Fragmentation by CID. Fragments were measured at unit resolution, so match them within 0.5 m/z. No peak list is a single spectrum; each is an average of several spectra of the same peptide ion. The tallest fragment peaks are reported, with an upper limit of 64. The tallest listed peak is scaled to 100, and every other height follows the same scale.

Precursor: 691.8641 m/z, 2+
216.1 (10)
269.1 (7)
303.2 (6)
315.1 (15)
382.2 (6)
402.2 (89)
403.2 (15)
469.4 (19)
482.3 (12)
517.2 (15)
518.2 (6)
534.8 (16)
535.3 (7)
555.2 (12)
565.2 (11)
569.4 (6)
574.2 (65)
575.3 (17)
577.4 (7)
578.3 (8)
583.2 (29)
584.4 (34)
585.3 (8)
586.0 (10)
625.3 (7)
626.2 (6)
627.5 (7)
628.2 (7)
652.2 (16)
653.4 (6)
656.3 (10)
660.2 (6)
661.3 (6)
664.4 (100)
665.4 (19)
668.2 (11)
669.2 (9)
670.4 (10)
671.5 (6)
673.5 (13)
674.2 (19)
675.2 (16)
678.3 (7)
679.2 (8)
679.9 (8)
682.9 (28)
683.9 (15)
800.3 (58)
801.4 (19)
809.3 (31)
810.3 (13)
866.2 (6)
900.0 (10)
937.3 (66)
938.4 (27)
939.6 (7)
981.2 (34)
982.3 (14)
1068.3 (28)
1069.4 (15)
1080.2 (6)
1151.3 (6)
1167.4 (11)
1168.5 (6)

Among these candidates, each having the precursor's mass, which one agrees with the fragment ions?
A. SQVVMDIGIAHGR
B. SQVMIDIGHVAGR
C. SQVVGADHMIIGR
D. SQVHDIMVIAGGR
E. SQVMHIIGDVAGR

E
A count of matched b and y ions gives 8 for A, 14 for B, 7 for C, 8 for D and 19 for E.

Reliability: 99%
Matched peaks:
216.1 → b2
303.2 → y3
315.1 → b3
402.2 → y4
403.2 → y4 isotope
469.4 → y9++
517.2 → y5
518.2 → y5 isotope
534.8 → y10++
555.2 → a5
565.2 → b5-H2O
574.2 → y6
575.3 → y6 isotope
583.2 → b5
584.4 → y11++
678.3 → b6-H2O
679.2 → b6-NH3
682.9 → p-H2O++
800.3 → y8
801.4 → y8 isotope
809.3 → b7
810.3 → b7 isotope
937.3 → y9
938.4 → y9 isotope
981.2 → b9
982.3 → b9 isotope
1167.4 → y11
1168.5 → y11 isotope